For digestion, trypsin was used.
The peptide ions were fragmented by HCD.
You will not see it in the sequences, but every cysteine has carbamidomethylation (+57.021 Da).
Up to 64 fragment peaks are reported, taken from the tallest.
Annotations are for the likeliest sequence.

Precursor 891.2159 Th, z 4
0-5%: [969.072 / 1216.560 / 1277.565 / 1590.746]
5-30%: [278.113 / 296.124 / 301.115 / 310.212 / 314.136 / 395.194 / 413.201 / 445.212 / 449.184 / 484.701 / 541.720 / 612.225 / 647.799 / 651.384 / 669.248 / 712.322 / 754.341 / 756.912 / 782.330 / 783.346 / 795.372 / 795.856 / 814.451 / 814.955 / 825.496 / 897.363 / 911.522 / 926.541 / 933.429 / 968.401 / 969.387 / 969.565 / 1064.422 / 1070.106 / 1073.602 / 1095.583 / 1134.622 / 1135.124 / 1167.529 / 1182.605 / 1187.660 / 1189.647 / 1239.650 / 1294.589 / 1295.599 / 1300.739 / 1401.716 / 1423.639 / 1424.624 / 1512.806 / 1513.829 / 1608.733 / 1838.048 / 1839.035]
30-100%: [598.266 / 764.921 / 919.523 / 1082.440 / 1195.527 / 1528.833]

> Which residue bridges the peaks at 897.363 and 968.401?
Between the peaks lies a gap of 71.038, matching alanine (A), for which the residue mass is 71.037.

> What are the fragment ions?
internal DAN	301.115
internal VPL	310.212
b8^2	449.184
b9^2	484.701
b10^2	541.720
b11^2	598.266
b5	612.225
b12^2	647.799
b6	669.248
b13^2	712.322
b14-NH3^2	754.341
y13^2	764.921
b7	782.330
y14^2	814.451
y14^2+i	814.955
y7	825.496
b8	897.363
y16^2	919.523
y8	926.541
b9	968.401
b10-H2O	1064.422
y19^2	1070.106
y9	1073.602
b10	1082.440
y20^2	1134.622
y20^2+i	1135.124
a11	1167.529
y10	1187.660
b11	1195.527
b12-NH3	1277.565
b12	1294.589
b12+i	1295.599
y11	1300.739
b13	1423.639
y13	1528.833
y16	1838.048

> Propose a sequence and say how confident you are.
HTDEEGIDANIVETTVPLVPMLNFTPNRPTIK
Confidence in the match: 0.99

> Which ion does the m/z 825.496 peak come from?
That's y7 at m/z 825.496, in other words the last 7 residues (PNRPTIK), charge 1+.